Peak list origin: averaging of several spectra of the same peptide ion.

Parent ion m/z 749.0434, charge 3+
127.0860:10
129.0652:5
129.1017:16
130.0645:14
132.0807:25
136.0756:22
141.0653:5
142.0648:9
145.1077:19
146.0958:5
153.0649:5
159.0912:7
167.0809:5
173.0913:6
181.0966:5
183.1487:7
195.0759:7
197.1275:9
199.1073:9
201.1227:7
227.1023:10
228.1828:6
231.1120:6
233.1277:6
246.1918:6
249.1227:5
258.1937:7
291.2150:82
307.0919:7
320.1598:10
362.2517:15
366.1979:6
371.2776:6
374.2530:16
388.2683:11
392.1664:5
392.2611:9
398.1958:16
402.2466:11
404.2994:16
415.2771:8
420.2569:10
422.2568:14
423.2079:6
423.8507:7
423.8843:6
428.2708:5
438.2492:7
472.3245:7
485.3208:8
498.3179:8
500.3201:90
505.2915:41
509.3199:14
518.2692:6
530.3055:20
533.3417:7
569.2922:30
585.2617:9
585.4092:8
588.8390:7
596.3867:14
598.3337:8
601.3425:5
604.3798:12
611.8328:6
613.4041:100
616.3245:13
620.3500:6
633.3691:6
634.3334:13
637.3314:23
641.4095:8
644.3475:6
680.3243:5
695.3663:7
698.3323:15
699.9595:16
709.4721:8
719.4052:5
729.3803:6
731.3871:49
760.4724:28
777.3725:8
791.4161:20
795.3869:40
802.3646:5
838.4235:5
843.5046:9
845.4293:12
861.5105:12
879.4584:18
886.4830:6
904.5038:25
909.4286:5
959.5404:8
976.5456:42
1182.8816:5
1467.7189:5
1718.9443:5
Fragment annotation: [(291.2150, "y1+"), (422.2568, "y2+"), (569.2922, "y3+"), (698.3323, "y4+"), (795.3869, "y5+"), (398.1958, "y5++"), (909.4286, "y6+"), (258.1937, "b1+"), (371.2776, "b2+"), (500.3201, "b3+"), (613.4041, "b4+"), (760.4724, "b5+"), (976.5456, "b7+"), (505.2915, "y3-CH4SO+"), (634.3334, "y4-CH4SO+"), (680.3243, "y4-H2O+"), (731.3871, "y5-CH4SO+"), (777.3725, "y5-H2O+"), (366.1979, "y5-CH4SO++"), (845.4293, "y6-CH4SO+"), (843.5046, "b6-H2O+"), (472.3245, "a3+"), (585.4092, "a4+"), (145.1077, "cleaved tag")]
Sequences that fit:
1. [iTRAQ4plex]-LLELFTDLSC[Carbamidomethyl]NPEM[Oxidation]MK[iTRAQ4plex]	fair, 65%
2. [iTRAQ4plex]-LLELFTDLSC[Carbamidomethyl]NPEMM[Oxidation]K[iTRAQ4plex]	speculative, 30%
Localization is not certain.

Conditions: The sample was prepared from Plasmodium falciparum. Ions fragmented via HCD.